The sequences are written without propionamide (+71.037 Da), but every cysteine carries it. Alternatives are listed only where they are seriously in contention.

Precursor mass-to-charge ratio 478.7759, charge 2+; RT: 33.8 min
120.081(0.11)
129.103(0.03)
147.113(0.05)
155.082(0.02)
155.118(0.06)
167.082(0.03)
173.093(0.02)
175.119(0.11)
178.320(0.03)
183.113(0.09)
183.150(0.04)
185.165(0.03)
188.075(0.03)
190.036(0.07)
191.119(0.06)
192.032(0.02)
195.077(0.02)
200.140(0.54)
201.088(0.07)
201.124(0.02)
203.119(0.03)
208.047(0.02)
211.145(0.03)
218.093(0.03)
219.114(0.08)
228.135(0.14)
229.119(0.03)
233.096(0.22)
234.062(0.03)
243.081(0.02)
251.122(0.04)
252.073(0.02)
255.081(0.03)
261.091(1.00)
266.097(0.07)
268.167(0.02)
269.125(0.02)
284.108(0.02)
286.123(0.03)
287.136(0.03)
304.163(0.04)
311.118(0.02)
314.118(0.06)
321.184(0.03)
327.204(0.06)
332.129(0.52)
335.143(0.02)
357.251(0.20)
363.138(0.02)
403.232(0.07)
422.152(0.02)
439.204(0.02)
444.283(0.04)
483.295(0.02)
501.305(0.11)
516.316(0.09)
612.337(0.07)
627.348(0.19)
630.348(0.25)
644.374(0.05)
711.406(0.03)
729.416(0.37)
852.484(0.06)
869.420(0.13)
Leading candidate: NLVEGSPIK (confident, 99%)
Mods: none
Chemical formula: C42H73N11O14
Theoretical neutral mass: 955.5338 Da
Precursor error: +3.6 ppm
Intensity explained: 33%
Bond coverage: 6 of 8
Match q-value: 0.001
Measured neutral mass: 955.537 Da
Specificity: one end was not made by the enzyme
Fragment matches: y1 147.113, y3 357.251, y4 444.283, y5 501.305, y6 630.348, y7 729.416, b2 228.135, b3 327.204, y1-H2O 129.103, y5-H2O 483.295, y6-H2O 612.337, y7-H2O 711.406, a2 200.140

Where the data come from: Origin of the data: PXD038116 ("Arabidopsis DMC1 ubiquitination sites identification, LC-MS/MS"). Experimental condition: organism: Arabidopsis thaliana; material: recombinant DMC1 protein purified from Escherichia coli; treatment: in vitro ubiquitination assay. Cleaved with trypsin. These spectra were measured on Orbitrap Fusion Lumos.